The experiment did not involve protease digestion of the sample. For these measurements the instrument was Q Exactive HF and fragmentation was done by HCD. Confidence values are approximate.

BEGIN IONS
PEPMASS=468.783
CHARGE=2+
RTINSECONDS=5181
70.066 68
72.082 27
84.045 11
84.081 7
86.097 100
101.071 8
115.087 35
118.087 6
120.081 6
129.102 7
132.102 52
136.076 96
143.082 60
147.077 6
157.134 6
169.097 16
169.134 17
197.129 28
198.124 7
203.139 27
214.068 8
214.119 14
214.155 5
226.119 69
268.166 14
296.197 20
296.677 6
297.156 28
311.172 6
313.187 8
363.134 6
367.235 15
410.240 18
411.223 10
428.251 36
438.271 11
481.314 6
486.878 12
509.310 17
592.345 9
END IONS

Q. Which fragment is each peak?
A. y1 +L at 132.10; y2 +A at 203.14; y4 +PQ at 428.25; b2 +AA at 143.08; b3 +A at 214.12; b4 +P at 311.17; b5 +V at 410.24; b6 +V at 509.31; y3-H2O at 313.19; y4-NH3 at 411.22; a2 at 115.09; a6 at 481.31; int. AP at 169.10; int. PV-CO at 169.13; int. PV at 197.13; int. PQ-CO at 198.12; int. PQ at 226.12; int. APV at 268.17; int. PVV at 296.20; int. PQA at 297.16; int. APVV at 367.24; int. PVVPQA at 592.35; imm. P at 70.07; imm. V at 72.08; imm. Q-NH3 at 84.05; imm. L/I at 86.10; imm. Q at 101.07

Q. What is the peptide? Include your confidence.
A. AAAPVVPQAL (confident)

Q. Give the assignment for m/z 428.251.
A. m/z 428.251 = y4; the last 4 residues (PQAL), charge 1+.